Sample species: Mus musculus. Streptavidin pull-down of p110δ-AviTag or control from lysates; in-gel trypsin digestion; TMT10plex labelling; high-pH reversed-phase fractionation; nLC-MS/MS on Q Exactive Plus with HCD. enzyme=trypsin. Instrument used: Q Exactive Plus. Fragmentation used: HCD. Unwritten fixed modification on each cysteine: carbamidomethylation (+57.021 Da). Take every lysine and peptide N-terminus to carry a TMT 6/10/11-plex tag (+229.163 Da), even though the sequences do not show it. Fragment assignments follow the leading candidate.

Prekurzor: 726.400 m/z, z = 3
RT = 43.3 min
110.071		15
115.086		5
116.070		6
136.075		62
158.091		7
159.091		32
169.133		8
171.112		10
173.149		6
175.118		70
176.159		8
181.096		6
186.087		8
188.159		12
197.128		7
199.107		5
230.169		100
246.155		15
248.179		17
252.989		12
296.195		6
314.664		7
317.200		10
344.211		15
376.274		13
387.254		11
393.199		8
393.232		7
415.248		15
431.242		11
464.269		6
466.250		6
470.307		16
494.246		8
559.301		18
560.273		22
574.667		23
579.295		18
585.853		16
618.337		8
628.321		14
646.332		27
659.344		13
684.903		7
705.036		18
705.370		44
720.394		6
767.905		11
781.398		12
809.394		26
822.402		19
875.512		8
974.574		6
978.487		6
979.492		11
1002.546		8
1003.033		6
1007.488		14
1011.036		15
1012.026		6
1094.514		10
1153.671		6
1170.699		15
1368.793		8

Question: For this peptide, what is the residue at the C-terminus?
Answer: Arginine, R.

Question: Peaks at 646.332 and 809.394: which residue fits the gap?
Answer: Gap 163.062: tyrosine (Y), residue mass 163.063.

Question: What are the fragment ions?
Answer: y1 +R 175.118; y5 875.512; y6 +V 974.574; y8 +PV 1170.699; y8^2+ 585.853; y10 +PT 1368.793; y10^2+ 684.903; b1 +S 317.200; b2 +N 431.242; b3 +Q 559.301; b4 +S 646.332; b5 +Y 809.394; b7 +PT 1007.488; y1-NH3 158.091; y8-NH3 1153.671; b4-H2O 628.321; a4 618.337; a5 781.398; precursor-H2O^3+ 720.394; int. PVV 296.195; imm. Y 136.075; whole tag 230.169

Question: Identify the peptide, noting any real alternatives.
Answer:
1. SNQSYPTPVVVEKDR: 0.99